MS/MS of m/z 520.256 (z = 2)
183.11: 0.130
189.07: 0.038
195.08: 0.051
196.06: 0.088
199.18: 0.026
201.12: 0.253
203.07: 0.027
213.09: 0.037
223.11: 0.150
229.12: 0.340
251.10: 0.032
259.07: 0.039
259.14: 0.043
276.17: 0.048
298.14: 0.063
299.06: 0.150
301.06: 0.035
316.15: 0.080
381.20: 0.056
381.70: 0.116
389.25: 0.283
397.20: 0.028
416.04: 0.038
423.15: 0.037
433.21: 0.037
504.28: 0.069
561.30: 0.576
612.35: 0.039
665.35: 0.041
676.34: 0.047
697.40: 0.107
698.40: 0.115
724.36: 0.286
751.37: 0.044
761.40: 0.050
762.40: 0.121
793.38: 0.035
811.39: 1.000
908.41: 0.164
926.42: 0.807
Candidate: IDSYGDITR - 0.99
Formula: C44H70N12O17
Theoretical neutral mass: 1038.4982 Da
Precursor neutral mass: 1038.497 Da
Interpreted peaks: y2 276.17, y3 389.25, y4 504.28, y5 561.30, y6 724.36, y7 811.39, y8 926.42, b2 229.12, b3 316.15, y2-NH3 259.14, y7-H2O 793.38, y7-H2O 2+ 397.20, y8-H2O 908.41, b3-H2O 298.14, a2 201.12, DS internal 203.07, SY-CO internal 223.11, SY internal 251.10, DSYG internal 423.15

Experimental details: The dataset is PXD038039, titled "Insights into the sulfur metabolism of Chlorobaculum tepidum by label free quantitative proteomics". Species: Chlorobaculum tepidum TLS. Conditions of this sample: material: whole cell lysate; time: 40 hours post incubation. Digested with trypsin. For these spectra the fragmentation method was HCD.